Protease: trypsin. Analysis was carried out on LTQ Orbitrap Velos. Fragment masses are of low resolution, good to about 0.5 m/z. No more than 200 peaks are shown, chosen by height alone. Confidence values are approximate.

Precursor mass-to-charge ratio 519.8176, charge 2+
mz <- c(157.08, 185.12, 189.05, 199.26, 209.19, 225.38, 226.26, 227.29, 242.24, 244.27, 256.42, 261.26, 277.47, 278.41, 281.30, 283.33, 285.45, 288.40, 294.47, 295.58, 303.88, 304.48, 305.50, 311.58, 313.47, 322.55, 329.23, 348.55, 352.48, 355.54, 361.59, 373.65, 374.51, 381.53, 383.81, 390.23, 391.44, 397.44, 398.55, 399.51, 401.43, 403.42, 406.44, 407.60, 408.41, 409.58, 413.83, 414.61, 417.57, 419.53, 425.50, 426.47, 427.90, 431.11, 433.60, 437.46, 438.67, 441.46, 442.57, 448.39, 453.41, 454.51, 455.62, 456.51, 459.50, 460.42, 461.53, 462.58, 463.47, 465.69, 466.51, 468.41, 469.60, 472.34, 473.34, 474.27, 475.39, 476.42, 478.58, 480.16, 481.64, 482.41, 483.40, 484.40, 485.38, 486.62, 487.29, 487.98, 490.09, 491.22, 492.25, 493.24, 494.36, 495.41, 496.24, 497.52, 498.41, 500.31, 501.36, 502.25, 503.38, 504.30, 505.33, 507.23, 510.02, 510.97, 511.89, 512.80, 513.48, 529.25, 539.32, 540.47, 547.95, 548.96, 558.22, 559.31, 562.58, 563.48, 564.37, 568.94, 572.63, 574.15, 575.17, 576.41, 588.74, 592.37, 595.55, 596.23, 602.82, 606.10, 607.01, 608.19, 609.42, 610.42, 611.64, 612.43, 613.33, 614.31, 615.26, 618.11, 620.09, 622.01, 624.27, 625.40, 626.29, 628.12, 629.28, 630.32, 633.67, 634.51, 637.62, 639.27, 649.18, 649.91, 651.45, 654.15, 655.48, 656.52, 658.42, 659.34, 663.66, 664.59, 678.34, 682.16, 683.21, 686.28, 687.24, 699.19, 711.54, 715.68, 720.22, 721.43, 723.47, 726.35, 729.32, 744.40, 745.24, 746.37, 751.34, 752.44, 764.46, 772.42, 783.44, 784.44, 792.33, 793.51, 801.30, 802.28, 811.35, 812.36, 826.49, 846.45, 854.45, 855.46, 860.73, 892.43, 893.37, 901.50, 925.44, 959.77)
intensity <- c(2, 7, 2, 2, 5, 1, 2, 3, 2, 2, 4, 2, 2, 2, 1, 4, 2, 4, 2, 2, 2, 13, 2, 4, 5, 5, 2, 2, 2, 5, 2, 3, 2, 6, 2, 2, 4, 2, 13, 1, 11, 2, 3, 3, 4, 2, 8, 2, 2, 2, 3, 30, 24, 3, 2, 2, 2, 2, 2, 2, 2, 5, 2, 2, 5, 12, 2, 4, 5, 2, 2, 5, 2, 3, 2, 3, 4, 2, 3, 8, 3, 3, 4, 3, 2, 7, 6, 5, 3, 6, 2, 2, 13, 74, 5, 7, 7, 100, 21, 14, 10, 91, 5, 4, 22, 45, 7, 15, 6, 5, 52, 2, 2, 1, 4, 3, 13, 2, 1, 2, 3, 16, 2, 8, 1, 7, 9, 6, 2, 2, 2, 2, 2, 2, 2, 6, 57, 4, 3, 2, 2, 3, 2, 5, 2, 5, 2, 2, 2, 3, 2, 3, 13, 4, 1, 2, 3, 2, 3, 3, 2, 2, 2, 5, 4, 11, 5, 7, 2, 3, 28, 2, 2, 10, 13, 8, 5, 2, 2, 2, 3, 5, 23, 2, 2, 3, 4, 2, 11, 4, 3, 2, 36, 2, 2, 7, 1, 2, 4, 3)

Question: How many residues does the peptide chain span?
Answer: The peptide has 10 residues.

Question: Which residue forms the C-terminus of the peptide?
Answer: Lysine (K)

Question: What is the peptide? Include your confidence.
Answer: LAAGLLPQQK - 99%

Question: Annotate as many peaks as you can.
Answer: 157.08 a2; 185.12 b2; 427.90 y8 2+; 500.31 y4; 501.36 y4 13C; 510.97 precursor-H2O 2+; 539.32 b6; 540.47 b6 13C; 613.33 y5; 614.31 y5 13C; 726.35 y6; 764.46 b8; 783.44 y7; 784.44 y7 13C; 854.45 y8; 855.46 y8 13C; 892.43 b9; 893.37 b9 13C

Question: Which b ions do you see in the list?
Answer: b2, b6, b8 and b9.